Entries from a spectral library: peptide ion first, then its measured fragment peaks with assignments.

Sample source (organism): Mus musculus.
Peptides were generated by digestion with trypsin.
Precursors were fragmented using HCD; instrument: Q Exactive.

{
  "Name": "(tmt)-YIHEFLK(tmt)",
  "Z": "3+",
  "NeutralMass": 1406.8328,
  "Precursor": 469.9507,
  "mz": [101.071, 102.055, 104.053, 110.071, 120.081, 136.075, 136.665, 159.091, 163.070, 164.969, 165.381, 175.119, 199.108, 204.137, 230.170, 233.165, 240.098, 248.180, 249.123, 257.687, 257.790, 258.287, 258.390, 276.154, 304.149, 308.194, 322.191, 336.643, 336.795, 337.538, 343.254, 349.244, 365.238, 376.275, 377.238, 386.259, 386.712, 393.233, 404.765, 443.747, 458.821, 459.062, 459.306, 459.554, 474.239, 478.322, 489.359, 506.317, 514.296, 515.299, 523.343, 570.418, 588.327, 636.426, 643.375, 659.488, 659.900, 661.519, 661.947, 765.471, 1030.737, 1031.559, 1033.192, 1034.020],
  "intensity": [31, 126, 61, 1000, 275, 184, 33, 28, 77, 29, 33, 74, 38, 31, 460, 30, 61, 159, 40, 35, 30, 29, 38, 130, 28, 73, 147, 36, 32, 30, 66, 30, 71, 412, 59, 42, 54, 259, 33, 35, 28, 29, 40, 34, 37, 84, 192, 366, 61, 67, 100, 33, 36, 144, 68, 32, 41, 40, 32, 37, 47, 42, 39, 28],
  "ann": ["", "immonium E", "", "immonium H", "immonium F", "immonium Y", "", "", "", "", "", "", "", "", "cleaved tag", "", "", "", "", "", "", "", "", "", "", "", "b3²⁺", "", "", "", "", "", "a1", "y1", "", "", "b4²⁺", "b1", "", "", "", "", "", "", "", "a2", "y2", "b2", "", "", "", "", "", "y3", "b3", "", "", "", "", "y4", "", "", "", ""]
}
Estimated probability: 0.99

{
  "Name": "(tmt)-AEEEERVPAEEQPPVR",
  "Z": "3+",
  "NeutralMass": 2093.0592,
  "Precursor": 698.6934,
  "mz": [101.071, 102.055, 110.071, 112.087, 115.087, 136.076, 136.687, 136.695, 138.055, 165.010, 165.414, 168.065, 175.119, 204.086, 204.239, 204.253, 230.170, 248.181, 257.831, 258.439, 269.124, 301.206, 337.599, 376.276, 430.250, 451.266, 458.187, 458.424, 459.143, 459.384, 459.629, 468.293, 473.245, 487.242, 559.293, 565.811, 596.351, 639.351, 660.021, 661.620, 661.682, 685.341, 688.333, 703.872, 725.396, 735.865, 749.863, 813.892, 817.377, 925.471, 956.452, 968.974, 1022.524, 1030.903, 1031.706, 1033.328, 1034.156, 1035.764, 1121.589, 1831.883, 1833.779, 1835.640, 1837.621, 1839.576],
  "intensity": [148, 251, 138, 168, 151, 162, 126, 138, 682, 123, 142, 171, 1000, 163, 131, 124, 524, 265, 129, 162, 134, 187, 145, 157, 195, 370, 149, 146, 126, 182, 170, 410, 152, 420, 226, 122, 260, 158, 151, 125, 133, 297, 398, 363, 183, 140, 255, 388, 159, 130, 180, 259, 880, 199, 168, 195, 211, 123, 163, 188, 215, 199, 198, 125],
  "ann": ["immonium Q", "immonium E", "", "immonium R-NH3", "", "", "", "", "", "", "", "", "y1", "", "", "", "cleaved tag", "", "", "", "", "b1", "", "", "b2", "y4-NH3", "int AEEQ", "", "", "", "", "y4", "", "b6²⁺", "b3", "", "y5", "y11²⁺", "", "", "", "b10²⁺", "b4", "y12²⁺", "y6", "", "b11²⁺", "b12²⁺", "b5", "y8", "b6-NH3", "", "y9", "", "", "", "", "", "y10", "", "", "", "", ""]
}
Estimated probability: 0.99

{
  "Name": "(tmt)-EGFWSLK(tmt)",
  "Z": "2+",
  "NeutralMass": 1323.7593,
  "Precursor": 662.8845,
  "mz": [101.071, 110.071, 120.081, 136.075, 157.097, 159.091, 167.081, 173.149, 175.119, 175.156, 176.107, 176.159, 185.092, 186.153, 188.160, 199.107, 221.128, 227.102, 230.170, 248.180, 301.150, 331.217, 343.254, 359.212, 376.275, 416.233, 456.338, 475.343, 489.359, 535.307, 548.286, 560.360, 563.302, 570.380, 572.396, 576.391, 607.321, 617.309, 629.416, 635.319, 643.432, 649.389, 657.412, 721.386, 742.501, 749.380, 762.471, 770.386, 770.494, 777.447, 798.382, 836.413, 933.560, 949.496, 964.456, 966.558, 967.506, 982.465, 983.468, 1034.026, 1095.604, 1166.637, 1167.638, 1169.647],
  "intensity": [72, 189, 384, 520, 62, 85, 152, 70, 139, 46, 73, 77, 85, 83, 74, 66, 48, 83, 1000, 342, 47, 150, 58, 190, 748, 154, 49, 50, 271, 170, 50, 55, 227, 61, 203, 213, 52, 87, 45, 207, 49, 159, 141, 132, 56, 141, 138, 80, 112, 62, 148, 179, 62, 58, 71, 119, 50, 52, 60, 46, 54, 102, 192, 161],
  "ann": ["", "", "immonium F", "", "", "immonium W", "", "", "", "", "", "", "", "", "", "", "", "", "cleaved tag", "", "", "a1", "", "b1", "y1", "b2", "", "", "y2", "a3", "", "", "b3", "", "", "y3", "", "", "", "", "", "", "", "a4", "", "b4", "y4", "", "", "", "", "b5", "", "b6", "", "y6", "", "", "", "", "", "", "", ""]
}
Estimated probability: 0.99